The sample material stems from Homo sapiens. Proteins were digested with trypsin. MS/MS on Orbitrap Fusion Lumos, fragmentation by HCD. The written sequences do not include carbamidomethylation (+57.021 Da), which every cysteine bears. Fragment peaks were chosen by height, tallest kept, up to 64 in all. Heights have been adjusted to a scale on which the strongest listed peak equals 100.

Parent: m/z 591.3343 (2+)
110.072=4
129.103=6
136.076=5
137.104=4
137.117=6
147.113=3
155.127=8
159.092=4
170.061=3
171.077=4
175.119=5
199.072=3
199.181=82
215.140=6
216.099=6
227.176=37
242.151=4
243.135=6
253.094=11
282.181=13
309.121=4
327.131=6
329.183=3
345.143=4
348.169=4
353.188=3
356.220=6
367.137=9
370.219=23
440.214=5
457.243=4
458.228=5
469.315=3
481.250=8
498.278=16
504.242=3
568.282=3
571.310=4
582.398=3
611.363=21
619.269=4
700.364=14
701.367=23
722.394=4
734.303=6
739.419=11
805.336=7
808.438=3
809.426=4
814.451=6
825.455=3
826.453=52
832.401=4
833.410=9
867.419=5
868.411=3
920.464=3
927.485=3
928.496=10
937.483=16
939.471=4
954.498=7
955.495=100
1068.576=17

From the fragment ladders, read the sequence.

For the precursor at m/z 591.3343 in charge state 2+, the neutral mass is 1180.654 Da.

y series (read from the C-terminus; start 19.018, water plus a proton):
y1 155.127: +136.109 = K(+8.01)
y3 370.219: +215.092 = a gap, perhaps N + T, or Q + S
y4 498.278: +128.059 = Q
y5 611.363: +113.085 = L/I
y6 739.419: +128.056 = Q
y7 826.453: +87.034 = S
y8 955.495: +129.042 = E
y9 1068.576: +113.081 = L/I
From the last y ion up to MH+: 113.09 = L/I

Take a proton (1.007) as the start and read the b series from the N-terminus:
b2 227.176: +226.169 = tentatively L/I + L/I
b3 356.220: +129.044 = E
b5 571.310: +215.090 = a gap, perhaps N + T, or Q + S

From these steps alone: LLESQLQ{215.092}K[+8.0142]. L stands for leucine or isoleucine, which have the same mass.

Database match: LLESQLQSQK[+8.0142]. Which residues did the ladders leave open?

215.092: SQ, 215.091 by calculation
The whole peptide comes to 1180.654 Da, against 1180.654 measured.

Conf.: very high
Fragment matches: 955.495 y8, 199.181 a2, 826.453 y7, 227.176 b2, 370.219 y3, 611.363 y5, 1068.576 y9, 937.483 y8-H2O, 498.278 y4, 739.419 y6, 155.127 y1, 481.250 y4-NH3, 215.140 int. LE-CO, 327.131 int. ESQ-H2O, 216.099 int. SQ, 243.135 int. LE, 356.220 b3, 137.117 y1-H2O, 458.228 int. LESQ, 722.394 y6-NH3, 571.310 b5, 457.243 int. SQLQ, 809.426 y7-NH3, 242.151 int. QL, 345.143 int. ESQ, 808.438 y7-H2O, 329.183 int. SQL, 353.188 y3-NH3